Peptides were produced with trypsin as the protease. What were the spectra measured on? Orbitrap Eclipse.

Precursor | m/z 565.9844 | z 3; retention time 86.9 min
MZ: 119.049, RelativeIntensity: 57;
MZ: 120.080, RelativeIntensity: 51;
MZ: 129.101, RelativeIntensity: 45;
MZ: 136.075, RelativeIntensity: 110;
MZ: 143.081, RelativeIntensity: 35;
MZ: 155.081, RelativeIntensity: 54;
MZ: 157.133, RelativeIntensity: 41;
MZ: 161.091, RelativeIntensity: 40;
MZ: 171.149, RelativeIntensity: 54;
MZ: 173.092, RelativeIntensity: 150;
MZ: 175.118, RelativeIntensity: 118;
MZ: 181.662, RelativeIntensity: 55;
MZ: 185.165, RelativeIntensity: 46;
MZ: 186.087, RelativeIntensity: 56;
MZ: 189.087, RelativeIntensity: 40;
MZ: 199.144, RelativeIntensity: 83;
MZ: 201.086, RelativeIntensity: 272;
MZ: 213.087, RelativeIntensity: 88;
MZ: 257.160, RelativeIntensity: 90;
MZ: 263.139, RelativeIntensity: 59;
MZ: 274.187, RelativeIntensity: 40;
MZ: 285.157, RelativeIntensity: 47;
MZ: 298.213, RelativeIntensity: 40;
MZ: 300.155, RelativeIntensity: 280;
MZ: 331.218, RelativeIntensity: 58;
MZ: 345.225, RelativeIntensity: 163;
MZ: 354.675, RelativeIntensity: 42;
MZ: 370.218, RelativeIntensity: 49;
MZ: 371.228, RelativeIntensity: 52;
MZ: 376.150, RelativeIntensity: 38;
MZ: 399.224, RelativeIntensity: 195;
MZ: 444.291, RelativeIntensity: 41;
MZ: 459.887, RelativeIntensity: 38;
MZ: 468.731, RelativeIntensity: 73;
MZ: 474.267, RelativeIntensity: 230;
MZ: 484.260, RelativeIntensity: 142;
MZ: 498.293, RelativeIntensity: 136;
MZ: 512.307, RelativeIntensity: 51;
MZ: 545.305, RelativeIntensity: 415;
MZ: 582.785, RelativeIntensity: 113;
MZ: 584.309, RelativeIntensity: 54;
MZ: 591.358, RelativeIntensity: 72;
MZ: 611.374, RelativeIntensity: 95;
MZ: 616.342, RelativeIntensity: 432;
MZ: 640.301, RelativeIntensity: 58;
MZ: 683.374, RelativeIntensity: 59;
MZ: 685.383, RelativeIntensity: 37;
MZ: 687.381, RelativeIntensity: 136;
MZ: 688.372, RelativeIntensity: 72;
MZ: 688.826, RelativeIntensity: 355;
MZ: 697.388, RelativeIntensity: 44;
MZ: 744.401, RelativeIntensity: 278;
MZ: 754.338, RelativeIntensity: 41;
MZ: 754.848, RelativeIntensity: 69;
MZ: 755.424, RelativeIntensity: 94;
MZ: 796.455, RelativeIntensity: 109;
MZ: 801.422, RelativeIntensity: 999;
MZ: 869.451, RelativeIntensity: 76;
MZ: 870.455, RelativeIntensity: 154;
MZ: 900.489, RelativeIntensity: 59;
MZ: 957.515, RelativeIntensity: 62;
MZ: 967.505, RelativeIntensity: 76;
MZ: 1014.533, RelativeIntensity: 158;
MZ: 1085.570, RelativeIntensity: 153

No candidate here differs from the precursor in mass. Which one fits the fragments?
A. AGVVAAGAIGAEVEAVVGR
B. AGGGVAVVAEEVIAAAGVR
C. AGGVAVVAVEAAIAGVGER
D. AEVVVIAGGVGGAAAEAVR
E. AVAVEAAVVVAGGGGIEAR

Option D. Matched b and y ions stand at 3 for A, 3 for B, 3 for C, 19 for D and 2 for E.

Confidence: very strong
Ions assigned: int. AA 143.081; int. VV-CO 171.149; a2 173.092; y1 175.118; int. AGG 186.087; int. VV 199.144; b2 201.086; y2-NH3 257.160; y2 274.187; int. AGGV 285.157; int. VVV 298.213; b3 300.155; y3 345.225; a4 371.228; b4 399.224; y4 474.267; b5 498.293; y5 545.305; b6 611.374; y6 616.342; y7 687.381; y8 744.401; b9 796.455; y9 801.422; y10 900.489; y11 957.515; y12 1014.533; y13 1085.570
Another precursor seems to contribute: YPDYFIVGR, 2+, precursor 565.29. Ions: b3 376.150; y4 444.291; y5 591.358; y7 869.451